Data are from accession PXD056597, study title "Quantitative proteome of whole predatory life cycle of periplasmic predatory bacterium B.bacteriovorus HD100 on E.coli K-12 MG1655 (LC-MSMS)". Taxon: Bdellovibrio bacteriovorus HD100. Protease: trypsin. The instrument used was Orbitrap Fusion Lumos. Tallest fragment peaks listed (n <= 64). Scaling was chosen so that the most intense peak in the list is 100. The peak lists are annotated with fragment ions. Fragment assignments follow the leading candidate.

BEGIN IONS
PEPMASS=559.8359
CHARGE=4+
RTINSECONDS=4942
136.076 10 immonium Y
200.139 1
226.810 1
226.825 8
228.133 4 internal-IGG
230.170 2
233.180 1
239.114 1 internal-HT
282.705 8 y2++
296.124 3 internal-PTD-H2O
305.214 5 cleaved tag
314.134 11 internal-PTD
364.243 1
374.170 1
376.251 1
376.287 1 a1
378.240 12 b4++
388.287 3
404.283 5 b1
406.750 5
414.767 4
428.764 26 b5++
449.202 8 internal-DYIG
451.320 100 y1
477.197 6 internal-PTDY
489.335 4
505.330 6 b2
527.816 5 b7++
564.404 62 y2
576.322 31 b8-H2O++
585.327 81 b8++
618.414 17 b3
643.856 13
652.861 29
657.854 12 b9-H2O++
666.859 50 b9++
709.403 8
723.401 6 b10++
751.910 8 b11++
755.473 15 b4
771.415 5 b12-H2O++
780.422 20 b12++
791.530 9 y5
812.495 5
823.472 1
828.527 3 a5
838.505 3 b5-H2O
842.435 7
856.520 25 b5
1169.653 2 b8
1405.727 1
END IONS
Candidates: {"(tmtpro)-VTLHTPTDYIGGILK(tmtpro)": "99%"}
Elemental formula: C91[13C]14H172N20[15N]4O28
Calculated mass: 2235.3124 Da
Mass error: +0.9 ppm
Intensity explained: 85%
Bond coverage: 13 of 14
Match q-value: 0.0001
Observed mass: 2235.314 Da
Order taken from the database: P6-T7